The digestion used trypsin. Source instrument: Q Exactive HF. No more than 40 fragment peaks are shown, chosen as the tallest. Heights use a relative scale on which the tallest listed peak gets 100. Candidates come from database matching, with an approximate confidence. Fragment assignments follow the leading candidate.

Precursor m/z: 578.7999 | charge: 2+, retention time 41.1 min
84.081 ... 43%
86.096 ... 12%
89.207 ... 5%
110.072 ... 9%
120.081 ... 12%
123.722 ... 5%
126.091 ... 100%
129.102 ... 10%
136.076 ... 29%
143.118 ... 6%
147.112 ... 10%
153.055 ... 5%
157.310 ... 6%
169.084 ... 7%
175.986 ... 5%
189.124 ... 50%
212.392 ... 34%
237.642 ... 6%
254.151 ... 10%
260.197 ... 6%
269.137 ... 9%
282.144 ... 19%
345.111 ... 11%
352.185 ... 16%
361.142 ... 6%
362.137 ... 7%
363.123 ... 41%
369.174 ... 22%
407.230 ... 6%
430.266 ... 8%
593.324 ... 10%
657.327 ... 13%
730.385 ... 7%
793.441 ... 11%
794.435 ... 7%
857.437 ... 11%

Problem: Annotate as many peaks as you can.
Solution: immonium K(ac)-17 at 126.091 | immonium K-17 at 84.081 | immonium Y at 136.076 | b3-18 at 369.174 | b2-18 at 282.144 | y5 at 657.327 | immonium L/I at 86.096 | y7-64 at 793.441 | y7 at 857.437 | y1 at 147.112 | y5-64 at 593.324 | y1-18 at 129.102 | y4-64 at 430.266 | y2 at 260.197 | immonium K(ac) at 143.118 | y3 at 407.230

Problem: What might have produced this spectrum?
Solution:
#1 EK(+42.01)SLYSM(+15.99)IK: 99%

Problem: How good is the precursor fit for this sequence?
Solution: The calculated m/z equals 578.7996; accordingly, the error equals +0.6 ppm.

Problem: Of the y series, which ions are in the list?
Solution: y1, y2, y3, y5 and y7.

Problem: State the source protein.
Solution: Annexin A6 (ANXA6, P08133), residues 298 to 306.

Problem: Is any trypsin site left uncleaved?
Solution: None present.